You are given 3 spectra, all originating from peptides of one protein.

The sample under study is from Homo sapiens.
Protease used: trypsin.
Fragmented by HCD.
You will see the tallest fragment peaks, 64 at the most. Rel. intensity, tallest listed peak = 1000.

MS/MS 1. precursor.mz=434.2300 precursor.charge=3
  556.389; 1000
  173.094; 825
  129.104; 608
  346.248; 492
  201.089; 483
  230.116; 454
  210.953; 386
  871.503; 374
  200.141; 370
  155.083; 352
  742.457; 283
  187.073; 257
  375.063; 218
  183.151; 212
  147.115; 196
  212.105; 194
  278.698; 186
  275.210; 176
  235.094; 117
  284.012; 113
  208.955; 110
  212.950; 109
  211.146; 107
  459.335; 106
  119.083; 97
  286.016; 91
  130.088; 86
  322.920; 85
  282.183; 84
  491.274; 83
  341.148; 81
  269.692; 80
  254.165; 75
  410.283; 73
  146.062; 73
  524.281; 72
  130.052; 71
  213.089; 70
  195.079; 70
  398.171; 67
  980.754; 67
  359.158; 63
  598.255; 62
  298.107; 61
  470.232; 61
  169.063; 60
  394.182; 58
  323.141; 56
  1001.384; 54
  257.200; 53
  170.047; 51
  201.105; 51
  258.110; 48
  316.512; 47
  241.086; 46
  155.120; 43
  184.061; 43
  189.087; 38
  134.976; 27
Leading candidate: AETQEGEPIAKK 90%
Explained peaks: 556.389: y5; 173.094: a2; 129.104: y1-H2O; 346.248: y3; 201.089: b2; 230.116: int. TQ; 871.503: y8; 200.141: int. AK; 742.457: y7; 187.073: int. EG; 183.151: int. PI-CO; 147.115: y1; 212.105: int. TQ-H2O; 278.698: y5++; 275.210: y2; 211.146: int. PI; 459.335: y4; 130.088: y1-NH3; 282.183: int. PIA; 491.274: y9-H2O++; 410.283: int. PIAK; 598.255: b6-H2O; 169.063: int. EG-H2O; 257.200: y2-H2O; 258.110: int. QE

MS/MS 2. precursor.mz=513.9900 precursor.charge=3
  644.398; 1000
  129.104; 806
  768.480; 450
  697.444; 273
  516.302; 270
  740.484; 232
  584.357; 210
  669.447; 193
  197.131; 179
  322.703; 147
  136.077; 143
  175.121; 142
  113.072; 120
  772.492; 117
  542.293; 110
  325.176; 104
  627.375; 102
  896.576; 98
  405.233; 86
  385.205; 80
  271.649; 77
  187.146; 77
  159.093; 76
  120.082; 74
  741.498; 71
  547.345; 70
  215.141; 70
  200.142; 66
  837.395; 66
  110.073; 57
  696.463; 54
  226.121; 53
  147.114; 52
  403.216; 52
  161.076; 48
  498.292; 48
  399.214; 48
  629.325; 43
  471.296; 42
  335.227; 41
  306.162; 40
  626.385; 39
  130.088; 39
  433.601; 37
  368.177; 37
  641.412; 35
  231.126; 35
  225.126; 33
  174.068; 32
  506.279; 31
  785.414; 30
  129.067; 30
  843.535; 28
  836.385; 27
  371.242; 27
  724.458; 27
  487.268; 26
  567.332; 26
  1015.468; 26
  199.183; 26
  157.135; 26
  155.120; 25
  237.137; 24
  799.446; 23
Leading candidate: TIRVNLAKPMRIK 99%
Explained peaks: 644.398: y5; 129.104: y1-H2O; 768.480: b7; 697.444: b6; 740.484: a7; 584.357: b5; 669.447: a6; 197.131: b2-H2O; 322.703: y5++; 772.492: y6; 627.375: y5-NH3; 896.576: b8; 385.205: int. PMR; 187.146: a2; 547.345: y4; 215.141: b2; 200.142: y3-NH3++; 147.114: y1; 498.292: int. PMRI; 130.088: y1-NH3; 843.535: y7; 371.242: b3; 567.332: b5-NH3

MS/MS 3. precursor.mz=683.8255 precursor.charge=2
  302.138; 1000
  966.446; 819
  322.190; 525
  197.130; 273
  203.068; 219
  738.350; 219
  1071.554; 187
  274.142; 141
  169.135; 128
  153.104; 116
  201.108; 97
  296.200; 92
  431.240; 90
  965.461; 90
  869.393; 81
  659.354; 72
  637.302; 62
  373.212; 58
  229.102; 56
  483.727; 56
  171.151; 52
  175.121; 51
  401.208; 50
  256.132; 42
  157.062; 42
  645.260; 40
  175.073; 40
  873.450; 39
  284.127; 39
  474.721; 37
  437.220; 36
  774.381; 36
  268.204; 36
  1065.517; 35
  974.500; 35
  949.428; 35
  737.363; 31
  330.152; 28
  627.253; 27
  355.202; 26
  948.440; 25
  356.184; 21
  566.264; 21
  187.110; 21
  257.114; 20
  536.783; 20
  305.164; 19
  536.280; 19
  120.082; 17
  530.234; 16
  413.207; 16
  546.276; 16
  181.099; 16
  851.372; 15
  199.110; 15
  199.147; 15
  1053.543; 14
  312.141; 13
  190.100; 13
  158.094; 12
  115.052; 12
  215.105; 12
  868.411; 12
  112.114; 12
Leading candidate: SDVVPMTAEN[Deamidated]FR 99%
Explained peaks: 302.138: b3; 966.446: y8; 322.190: y2; 197.130: int. VP; 203.068: b2; 738.350: y6; 274.142: a3; 169.135: int. VP-CO; 201.108: int. PM-CO; 296.200: int. VVP; 869.393: y7; 637.302: y5; 373.212: a4; 229.102: int. PM; 483.727: y8++; 171.151: int. VV-CO; 175.121: y1; 401.208: b4; 645.260: int. PMTAEN[Deamidated]; 175.073: a2; 284.127: b3-H2O; 474.721: y8-H2O++; 437.220: y3; 1065.517: y9; 949.428: y8-NH3; 330.152: int. PMT; 948.440: y8-H2O; 566.264: y4; 187.110: int. DV-CO; 305.164: y2-NH3; 120.082: Imm-F; 530.234: int. PMTAE; 199.147: int. VV; 312.141: int. PMT-H2O; 158.094: y1-NH3; 215.105: int. DV

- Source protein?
  Peptidyl-prolyl cis-trans isomerase E (PPIE, Q9UNP9).

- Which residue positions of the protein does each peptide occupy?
  TIRVNLAKPMRIK (76-88), AETQEGEPIAKK (124-135), SDVVPMTAENFR (162-173).

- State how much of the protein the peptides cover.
  Covered residues: 37/301 (12%).